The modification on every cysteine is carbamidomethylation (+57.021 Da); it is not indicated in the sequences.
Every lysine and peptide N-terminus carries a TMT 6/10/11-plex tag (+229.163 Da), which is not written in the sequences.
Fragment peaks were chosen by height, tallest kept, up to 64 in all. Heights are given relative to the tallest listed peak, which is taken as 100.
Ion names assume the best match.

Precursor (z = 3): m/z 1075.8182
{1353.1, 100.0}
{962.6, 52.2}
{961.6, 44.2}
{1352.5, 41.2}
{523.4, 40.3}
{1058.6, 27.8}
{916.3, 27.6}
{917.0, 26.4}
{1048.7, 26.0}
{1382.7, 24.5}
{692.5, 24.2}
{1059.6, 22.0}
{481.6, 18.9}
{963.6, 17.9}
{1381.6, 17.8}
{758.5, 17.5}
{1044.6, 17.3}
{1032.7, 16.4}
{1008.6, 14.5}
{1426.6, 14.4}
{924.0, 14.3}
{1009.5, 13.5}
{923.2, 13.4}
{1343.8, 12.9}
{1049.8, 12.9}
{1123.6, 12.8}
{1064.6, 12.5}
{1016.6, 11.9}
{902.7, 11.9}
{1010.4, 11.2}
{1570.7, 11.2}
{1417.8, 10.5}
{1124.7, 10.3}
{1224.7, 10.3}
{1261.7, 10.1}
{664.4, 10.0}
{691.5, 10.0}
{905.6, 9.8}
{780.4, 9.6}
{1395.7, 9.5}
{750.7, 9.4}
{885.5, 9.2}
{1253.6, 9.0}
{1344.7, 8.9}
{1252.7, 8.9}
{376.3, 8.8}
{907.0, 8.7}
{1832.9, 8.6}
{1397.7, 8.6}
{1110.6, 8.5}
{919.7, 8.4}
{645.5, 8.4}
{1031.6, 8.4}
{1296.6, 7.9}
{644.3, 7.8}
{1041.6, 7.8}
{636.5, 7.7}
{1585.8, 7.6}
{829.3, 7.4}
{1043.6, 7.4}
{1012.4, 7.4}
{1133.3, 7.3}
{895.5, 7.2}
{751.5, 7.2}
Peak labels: 376.3 y1, 523.4 y2, 636.5 y3, 750.7 y4, 961.6 y6, 481.6 y6++, 1395.7 y10, 923.2 y14++, 780.4 b5, 895.5 b6, 1008.6 b7, 1123.6 b8, 1252.7 b9, 1381.6 b10, 691.5 b10++, 1585.8 b12, 916.3 b14++, 1133.3 b18++, 1352.5 b22++, 1058.6 y7-H2O, 885.5 y13-H2O++, 907.0 b14-H2O++, 1224.7 a9, 1059.6 y7-H2O isotope, 1124.7 b8 isotope
Candidate: YDSGQDLDEEGM(ox)NMGDFDPNNIFK
P(correct): 60%
Other contenders: YDSGQDLDEEGMNM(ox)GDFDPNNIFK [40%]
Source protein: DnaJ homolog subfamily C member 7 (DNAJC7, Q99615) | Location: 447-470 | Neutral mass: 3224.433 Da

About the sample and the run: Organism of origin: Homo sapiens. The sample: run type: fraction series; strain: Jurkat; material: cells; health: T-cell acute lymphoblastic leukemia cell line; time: 4 hours; tmt channels: vehicle (DMSO) x3, ALV1 1 µM, ALV2 1 µM; fraction: 15. The sample was digested using trypsin. Acquisition: CID on Orbitrap Fusion Lumos. Fragment masses are of low resolution, good to about 0.5 m/z.